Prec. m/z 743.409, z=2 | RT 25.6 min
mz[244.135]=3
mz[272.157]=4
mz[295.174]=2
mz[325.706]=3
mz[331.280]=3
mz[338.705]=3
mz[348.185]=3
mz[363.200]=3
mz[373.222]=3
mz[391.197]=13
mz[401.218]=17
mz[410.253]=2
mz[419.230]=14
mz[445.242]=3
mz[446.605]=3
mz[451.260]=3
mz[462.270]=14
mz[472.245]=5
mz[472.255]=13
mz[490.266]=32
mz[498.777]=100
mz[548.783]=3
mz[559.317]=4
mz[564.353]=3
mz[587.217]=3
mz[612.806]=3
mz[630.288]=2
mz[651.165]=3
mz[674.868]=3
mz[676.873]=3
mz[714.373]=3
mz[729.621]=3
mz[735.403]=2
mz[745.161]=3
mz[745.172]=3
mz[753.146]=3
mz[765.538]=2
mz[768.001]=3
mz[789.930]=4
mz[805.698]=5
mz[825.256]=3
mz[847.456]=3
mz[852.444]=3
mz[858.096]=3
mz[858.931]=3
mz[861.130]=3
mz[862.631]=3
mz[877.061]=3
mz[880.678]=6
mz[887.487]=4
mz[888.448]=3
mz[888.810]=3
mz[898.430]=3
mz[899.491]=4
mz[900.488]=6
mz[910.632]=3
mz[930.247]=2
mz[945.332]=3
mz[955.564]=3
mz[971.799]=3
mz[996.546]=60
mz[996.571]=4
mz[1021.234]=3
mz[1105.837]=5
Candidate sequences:
1. FVTAAPPSGVPSSIR, 0.90
PTMs: none
Molecular formula: C67H108N18O20
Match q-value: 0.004
Observed mass: 1484.803 Da
Assigned peaks: b3 = 348.185, b4-H2O = 401.218, b4 = 419.230, y4-NH3 = 445.242, y4 = 462.270, b5-H2O = 472.255, b5 = 490.266, y10(2+) = 498.777, y5 = 559.317, y9 = 899.491, y10 = 996.546

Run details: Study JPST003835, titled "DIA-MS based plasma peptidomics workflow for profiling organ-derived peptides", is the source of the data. The biological material was derived from Mus musculus. Sample conditions: material: kidney; extract: endogenous peptide extract. Measurement was carried out with no protease digestion. Acquisition instrument: timsTOF HT.